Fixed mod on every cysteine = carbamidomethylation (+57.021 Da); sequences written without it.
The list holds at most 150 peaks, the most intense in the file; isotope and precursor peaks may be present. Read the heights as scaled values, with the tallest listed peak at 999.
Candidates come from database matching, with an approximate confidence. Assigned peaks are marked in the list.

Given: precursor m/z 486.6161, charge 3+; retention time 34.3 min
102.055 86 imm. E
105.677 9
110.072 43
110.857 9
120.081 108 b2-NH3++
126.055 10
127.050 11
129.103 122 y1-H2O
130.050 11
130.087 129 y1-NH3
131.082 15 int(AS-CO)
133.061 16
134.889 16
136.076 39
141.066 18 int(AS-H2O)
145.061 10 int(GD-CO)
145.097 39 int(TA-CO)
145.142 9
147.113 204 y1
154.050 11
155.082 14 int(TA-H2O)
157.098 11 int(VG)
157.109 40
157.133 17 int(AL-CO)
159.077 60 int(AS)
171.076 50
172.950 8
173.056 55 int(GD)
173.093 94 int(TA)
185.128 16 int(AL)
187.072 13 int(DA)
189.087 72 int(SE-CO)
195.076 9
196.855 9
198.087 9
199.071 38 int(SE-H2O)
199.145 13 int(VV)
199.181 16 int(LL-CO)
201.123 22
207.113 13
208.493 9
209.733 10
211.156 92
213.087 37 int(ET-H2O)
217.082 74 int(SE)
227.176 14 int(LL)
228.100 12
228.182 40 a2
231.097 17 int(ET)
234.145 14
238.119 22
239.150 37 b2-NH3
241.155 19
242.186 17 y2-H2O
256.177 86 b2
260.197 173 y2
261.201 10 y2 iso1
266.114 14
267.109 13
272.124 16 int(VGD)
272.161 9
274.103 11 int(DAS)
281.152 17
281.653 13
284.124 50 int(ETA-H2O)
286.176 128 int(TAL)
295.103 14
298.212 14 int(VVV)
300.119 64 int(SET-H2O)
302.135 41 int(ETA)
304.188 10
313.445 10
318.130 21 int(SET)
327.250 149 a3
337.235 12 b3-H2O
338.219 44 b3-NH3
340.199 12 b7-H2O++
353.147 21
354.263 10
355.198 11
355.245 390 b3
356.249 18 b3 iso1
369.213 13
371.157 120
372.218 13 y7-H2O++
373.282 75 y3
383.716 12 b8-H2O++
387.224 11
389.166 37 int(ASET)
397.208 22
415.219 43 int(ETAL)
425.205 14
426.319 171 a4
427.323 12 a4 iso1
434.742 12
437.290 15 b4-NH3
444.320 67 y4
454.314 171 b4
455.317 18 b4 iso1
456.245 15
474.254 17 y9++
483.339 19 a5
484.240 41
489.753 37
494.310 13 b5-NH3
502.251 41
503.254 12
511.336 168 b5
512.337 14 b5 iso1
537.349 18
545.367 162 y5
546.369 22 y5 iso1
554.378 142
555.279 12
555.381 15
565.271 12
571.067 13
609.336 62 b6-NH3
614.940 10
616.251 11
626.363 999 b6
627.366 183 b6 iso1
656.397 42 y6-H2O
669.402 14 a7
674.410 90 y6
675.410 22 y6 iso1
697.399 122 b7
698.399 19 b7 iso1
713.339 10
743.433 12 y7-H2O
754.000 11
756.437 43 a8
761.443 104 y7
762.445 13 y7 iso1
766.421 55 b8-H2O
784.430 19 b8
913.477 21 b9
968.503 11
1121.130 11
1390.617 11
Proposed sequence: RVVVGDASETALLK
Estimated probability: 99%
Molecular formula: C63H112N18O21
Cleavages seen: 12 of 13
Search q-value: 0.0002
Precursor neutral mass: 1456.826 Da
Order not fixed by the main ion series: R1-V2

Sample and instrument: The sample was taken from Mus musculus. The proteins had been digested by trypsin. Ion dissociation was performed by HCD.